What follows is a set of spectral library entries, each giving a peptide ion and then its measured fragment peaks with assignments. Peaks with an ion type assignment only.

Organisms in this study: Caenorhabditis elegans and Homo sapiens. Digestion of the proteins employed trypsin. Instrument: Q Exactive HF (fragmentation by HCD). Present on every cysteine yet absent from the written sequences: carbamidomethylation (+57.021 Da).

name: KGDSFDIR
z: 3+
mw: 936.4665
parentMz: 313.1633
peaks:
84.081 | 273 K-NH3 immonium
86.097 | 999 L/I immonium
88.040 | 50 D immonium
120.081 | 488 F immonium
158.093 | 58 y1-NH3
169.097 | 26 b2-NH3
175.119 | 257 y1
185.590 | 27 b4-H2O(2+)
186.124 | 95 b2
288.203 | 246 y2
370.171 | 72 b4-H2O
388.186 | 48 b4
403.232 | 122 y3
Probability: 0.98

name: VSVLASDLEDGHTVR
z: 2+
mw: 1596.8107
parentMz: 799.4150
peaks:
110.071 | 145 H immonium
157.133 | 119 int. LA-CO
158.093 | 53 y1-NH3
159.113 | 216 a2
169.097 | 160 b2-H2O
173.128 | 108 int. TV-CO
175.119 | 382 y1
185.128 | 195 int. LA
185.165 | 173 int. VL-CO
187.108 | 448 b2
201.124 | 121 int. TV
213.159 | 167 int. VL
268.166 | 999 b3-H2O
274.188 | 77 y2
282.182 | 68 int. SVL-H2O
284.196 | 73 int. VLA
286.176 | 298 b3
300.193 | 193 int. SVL
371.228 | 112 int. SVLA
375.233 | 99 y3
399.257 | 87 b4
569.316 | 590 y5
600.283 | 57 y11(2+)
647.822 | 52 y12-H2O(2+)
656.824 | 52 y12(2+)
684.345 | 199 y6
813.392 | 209 y7
926.474 | 280 y8
1041.505 | 219 y9
1110.518 | 52 y10-H2O
1128.531 | 648 y10
1181.556 | 95 y11-H2O
1199.567 | 685 y11
1312.648 | 247 y12
1411.701 | 58 y13
Probability: 0.99